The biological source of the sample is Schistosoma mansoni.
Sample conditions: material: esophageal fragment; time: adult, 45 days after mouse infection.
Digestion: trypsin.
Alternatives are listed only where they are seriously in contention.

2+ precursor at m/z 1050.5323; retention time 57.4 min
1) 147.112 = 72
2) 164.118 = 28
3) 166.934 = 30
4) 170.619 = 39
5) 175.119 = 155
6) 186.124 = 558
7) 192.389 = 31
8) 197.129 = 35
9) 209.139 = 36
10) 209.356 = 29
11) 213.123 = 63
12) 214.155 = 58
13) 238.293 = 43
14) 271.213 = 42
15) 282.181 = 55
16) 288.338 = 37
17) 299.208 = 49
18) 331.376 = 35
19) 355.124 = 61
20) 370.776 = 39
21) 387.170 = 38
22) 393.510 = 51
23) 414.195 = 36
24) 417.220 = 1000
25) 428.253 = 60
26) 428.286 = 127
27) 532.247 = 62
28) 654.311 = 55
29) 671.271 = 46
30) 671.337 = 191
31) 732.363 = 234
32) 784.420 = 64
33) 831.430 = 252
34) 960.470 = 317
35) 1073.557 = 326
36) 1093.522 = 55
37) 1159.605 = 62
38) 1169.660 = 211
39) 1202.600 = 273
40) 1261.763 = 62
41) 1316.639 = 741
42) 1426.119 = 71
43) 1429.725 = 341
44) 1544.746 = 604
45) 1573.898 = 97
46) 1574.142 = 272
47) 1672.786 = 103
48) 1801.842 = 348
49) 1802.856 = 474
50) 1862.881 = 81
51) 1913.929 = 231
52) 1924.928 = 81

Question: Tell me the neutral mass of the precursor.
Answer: 2099.050 Da; that is (m/z − 1.00728) times 2.

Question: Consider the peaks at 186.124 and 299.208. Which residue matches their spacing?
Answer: The residue matching the gap of 113.084 is leucine or isoleucine (L/I), residue mass 113.084.

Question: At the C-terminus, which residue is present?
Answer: Arginine, i.e. R.

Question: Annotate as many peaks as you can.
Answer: 175.119 y(1); 417.220 y(4); 532.247 y(5); 732.363 y(7); 831.430 y(8); 960.470 y(9); 1073.557 y(10); 1202.600 y(11); 1316.639 y(12); 1429.725 y(13); 1544.746 y(14); 1801.842 y(16); 186.124 b(1); 299.208 b(2); 428.253 b(3); 671.337 b(5); 784.420 b(6); 282.181 b(2)-NH3; 654.311 b(5)-NH3; 271.213 a(2); 1802.856 y(16) isotope

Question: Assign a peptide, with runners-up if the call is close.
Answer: (cam)-KLEQDINELEVSLDGANR
Confidence: 90%
Other candidates: none

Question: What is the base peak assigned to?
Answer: It is y(4) at m/z 417.220: the last 4 residues (GANR), charge 1+.